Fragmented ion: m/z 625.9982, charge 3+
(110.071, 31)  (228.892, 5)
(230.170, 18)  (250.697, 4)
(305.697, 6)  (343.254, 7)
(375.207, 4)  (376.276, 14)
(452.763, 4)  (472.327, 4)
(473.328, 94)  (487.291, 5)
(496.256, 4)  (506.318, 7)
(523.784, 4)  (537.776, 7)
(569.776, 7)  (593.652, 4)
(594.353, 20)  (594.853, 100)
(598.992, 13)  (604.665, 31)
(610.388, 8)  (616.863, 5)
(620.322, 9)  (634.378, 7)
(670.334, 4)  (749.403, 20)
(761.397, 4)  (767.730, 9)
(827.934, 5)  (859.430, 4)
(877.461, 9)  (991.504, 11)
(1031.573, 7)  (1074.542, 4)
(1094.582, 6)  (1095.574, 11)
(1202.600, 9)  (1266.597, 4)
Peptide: (tmt)-LYQDQNM(ox)QHPK(tmt), very high, 99%
Formula: C76[13C]8H132N20[15N]2O24S | Precursor mass error: +0.7 ppm | Explained intensity: 55% | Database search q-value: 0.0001 | Order not shown by the fragments: M7-Q8
What each peak is: 376.276 = y1 +K(tmt), 473.328 = y2 +P, 610.388 = y3 +H, 305.697 = y3^2+, 343.254 = b1 +(tmt)-L, 506.318 = b2 +Y, 634.378 = b3 +Q, 749.403 = b4 +D, 877.461 = b5 +Q, 991.504 = b6 +N, 1266.597 = b8 +M(ox)Q, 1074.542 = b7-CH4SO, 1202.600 = b8-CH4SO, 604.665 = parent-CH4SO^3+, 620.322 = parent-NH3^3+, 110.071 = imm. H, 230.170 = tag ion

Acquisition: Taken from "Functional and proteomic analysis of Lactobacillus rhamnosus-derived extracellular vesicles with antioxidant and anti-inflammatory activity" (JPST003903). Material from Lacticaseibacillus rhamnosus was analysed. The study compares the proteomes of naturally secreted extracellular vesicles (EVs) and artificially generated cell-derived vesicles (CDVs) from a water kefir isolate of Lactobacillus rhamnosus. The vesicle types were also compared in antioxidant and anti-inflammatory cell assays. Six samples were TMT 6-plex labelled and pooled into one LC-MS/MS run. Sample conditions: strain: BS-Pro-8 (KCTC 15876BP); material: bacterial vesicles (extracellular vesicles and cell-derived vesicles, pooled); method: TMT 6-plex, nano-LC C18, Orbitrap Exploris 480; tmt channels: extracellular vesicles and cell-derived vesicles. enzyme=trypsin. Fragmentation by HCD.